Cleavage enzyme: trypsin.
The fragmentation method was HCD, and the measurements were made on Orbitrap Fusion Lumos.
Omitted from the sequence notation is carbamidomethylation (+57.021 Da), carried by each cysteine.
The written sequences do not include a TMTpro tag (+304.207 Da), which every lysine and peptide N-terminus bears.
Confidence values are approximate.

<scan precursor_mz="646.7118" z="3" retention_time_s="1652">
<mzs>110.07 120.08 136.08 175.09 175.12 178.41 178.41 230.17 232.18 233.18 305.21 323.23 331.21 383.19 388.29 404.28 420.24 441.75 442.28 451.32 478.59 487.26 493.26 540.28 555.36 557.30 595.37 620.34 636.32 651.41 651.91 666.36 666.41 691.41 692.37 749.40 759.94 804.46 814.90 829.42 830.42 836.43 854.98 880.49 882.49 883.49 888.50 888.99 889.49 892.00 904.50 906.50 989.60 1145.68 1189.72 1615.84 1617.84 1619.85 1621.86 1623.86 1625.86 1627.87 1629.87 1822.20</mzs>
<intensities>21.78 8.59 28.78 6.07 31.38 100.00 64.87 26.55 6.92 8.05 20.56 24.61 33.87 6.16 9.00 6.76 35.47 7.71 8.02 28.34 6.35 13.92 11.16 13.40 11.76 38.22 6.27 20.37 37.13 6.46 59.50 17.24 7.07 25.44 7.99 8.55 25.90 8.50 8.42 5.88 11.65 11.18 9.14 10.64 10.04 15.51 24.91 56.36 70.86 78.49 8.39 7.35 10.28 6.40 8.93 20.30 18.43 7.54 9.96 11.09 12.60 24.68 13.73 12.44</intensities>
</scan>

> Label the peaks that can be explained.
{"y1": 175.12, "y3": 331.21, "y5": 557.30, "y6": 989.60, "y8": 1189.72, "y8 2+": 595.37, "y9 2+": 651.91, "y11 2+": 759.94, "b1": 420.24, "b3": 636.32, "b4": 749.40, "b5": 836.43, "b7 2+": 691.41, "b9 2+": 804.46, "y5-NH3": 540.28, "int(PEGV)": 383.19, "tag ion": 305.21}

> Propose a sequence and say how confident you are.
DTDISIKPEGVR [confident, 99%]